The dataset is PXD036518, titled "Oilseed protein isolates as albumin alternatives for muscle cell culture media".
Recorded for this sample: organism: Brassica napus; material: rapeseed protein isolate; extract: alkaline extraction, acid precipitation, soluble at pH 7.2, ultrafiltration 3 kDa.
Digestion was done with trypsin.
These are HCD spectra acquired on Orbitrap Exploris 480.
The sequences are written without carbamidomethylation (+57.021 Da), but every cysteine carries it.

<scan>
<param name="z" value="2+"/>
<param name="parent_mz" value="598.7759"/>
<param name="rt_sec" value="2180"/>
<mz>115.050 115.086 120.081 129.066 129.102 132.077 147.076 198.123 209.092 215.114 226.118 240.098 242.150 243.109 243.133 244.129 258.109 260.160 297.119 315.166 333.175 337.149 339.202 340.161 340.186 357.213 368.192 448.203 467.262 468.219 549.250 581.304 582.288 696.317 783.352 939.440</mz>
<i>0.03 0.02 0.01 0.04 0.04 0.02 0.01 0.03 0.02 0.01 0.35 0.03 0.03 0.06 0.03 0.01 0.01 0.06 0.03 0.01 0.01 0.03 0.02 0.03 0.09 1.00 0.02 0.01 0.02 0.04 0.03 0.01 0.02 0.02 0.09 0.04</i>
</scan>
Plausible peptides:
#1 EQGVSFTDEGK: 0.90
Elemental formula: C50H77N13O21 | Monoisotopic mass: 1195.5357 Da | Mass error: +1.3 ppm | Share of listed intensity explained: 15% | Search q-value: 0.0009 | Neutral mass: 1195.537 Da | Order not shown by the fragments: E1-Q2, G3-V4, E9-K11
Peak assignments: 333.18 is y(3) | 448.20 is y(4) | 549.25 is y(5) | 696.32 is y(6) | 783.35 is y(7) | 939.44 is y(9) | 258.11 is b(2) | 129.10 is y(1)-H2O | 315.17 is y(3)-H2O | 240.10 is b(2)-H2O | 297.12 is b(3)-H2O | 120.08 is imm F